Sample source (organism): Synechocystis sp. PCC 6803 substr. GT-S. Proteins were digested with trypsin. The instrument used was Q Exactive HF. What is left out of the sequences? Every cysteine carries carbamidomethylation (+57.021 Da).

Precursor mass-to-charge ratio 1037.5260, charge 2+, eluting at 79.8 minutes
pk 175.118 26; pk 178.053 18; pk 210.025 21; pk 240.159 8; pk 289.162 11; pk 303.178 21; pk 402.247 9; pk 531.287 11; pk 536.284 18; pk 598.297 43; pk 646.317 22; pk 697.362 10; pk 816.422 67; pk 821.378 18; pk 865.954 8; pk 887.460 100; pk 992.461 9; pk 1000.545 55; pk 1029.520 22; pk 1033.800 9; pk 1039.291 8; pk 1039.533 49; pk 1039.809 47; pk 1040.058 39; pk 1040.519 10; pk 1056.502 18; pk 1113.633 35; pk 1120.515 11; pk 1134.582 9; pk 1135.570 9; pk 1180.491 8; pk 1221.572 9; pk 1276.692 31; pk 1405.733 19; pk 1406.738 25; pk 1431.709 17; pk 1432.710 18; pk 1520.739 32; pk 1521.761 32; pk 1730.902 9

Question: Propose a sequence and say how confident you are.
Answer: AGGTGPLDEYLIAGIDEINR
Probability: 99%

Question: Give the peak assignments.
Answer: y1 at 175.118, y2 at 289.162, y3 at 402.247, y4 at 531.287, b7-18 at 536.284, y5 at 646.317, y7 at 816.422, y15^2 at 865.954, y8 at 887.460, y9 at 1000.545, b11-18 at 1056.502, y10 at 1113.633, y11 at 1276.692, y12 at 1405.733, y12+i at 1406.738, y15 at 1730.902